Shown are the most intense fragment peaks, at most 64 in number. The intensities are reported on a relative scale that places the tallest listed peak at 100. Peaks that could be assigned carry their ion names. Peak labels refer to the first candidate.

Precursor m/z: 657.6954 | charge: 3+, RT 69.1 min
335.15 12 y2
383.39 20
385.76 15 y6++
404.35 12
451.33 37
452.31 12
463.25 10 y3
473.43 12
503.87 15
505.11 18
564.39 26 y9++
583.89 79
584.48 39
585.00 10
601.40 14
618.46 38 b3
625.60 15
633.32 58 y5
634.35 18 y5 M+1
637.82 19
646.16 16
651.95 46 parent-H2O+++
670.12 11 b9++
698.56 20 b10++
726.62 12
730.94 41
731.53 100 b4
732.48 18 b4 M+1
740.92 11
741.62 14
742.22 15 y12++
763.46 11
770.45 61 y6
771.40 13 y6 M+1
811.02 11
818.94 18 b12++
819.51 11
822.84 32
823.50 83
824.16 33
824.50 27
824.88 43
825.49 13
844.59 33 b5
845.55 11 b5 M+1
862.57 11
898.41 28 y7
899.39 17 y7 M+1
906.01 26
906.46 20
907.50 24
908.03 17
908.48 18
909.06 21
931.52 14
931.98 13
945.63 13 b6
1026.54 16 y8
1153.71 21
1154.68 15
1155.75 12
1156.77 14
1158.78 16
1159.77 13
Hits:
- [+304.2071]-LAELLTQQHGLQC[+57.0215]R	very strong, 99%
Modifications: a TMTpro tag on the N-terminus and carbamidomethylation on C13
Chemical formula: C78[13C]7H144N24[15N]2O25S
Calculated monoisotopic mass: 1970.0692 Da
Precursor mass error: -2.5 ppm
Matched intensity: 39%
Bond coverage: 11 of 13
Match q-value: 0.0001
Source protein: Nucleolar protein 6 (NOL6, Q9H6R4)
Position in protein: 765-778
Species: Homo sapiens
Precursor neutral mass: 1970.064 Da

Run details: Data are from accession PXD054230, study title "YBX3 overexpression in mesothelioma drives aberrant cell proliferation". Species: Homo sapiens. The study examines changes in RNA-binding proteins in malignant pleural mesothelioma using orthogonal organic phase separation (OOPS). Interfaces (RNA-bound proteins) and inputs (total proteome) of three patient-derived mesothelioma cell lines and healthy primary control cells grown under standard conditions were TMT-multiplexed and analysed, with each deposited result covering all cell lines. Sample conditions: material: cultured cells; mixed conditions: mesothelioma patient-derived cell lines 7T, 8T, 13T and healthy primary control cells. Proteolysis was carried out with trypsin. Fragmentation by CID; spectra measured on Orbitrap Fusion Lumos. Fragment m/z values are accurate only to about 0.5.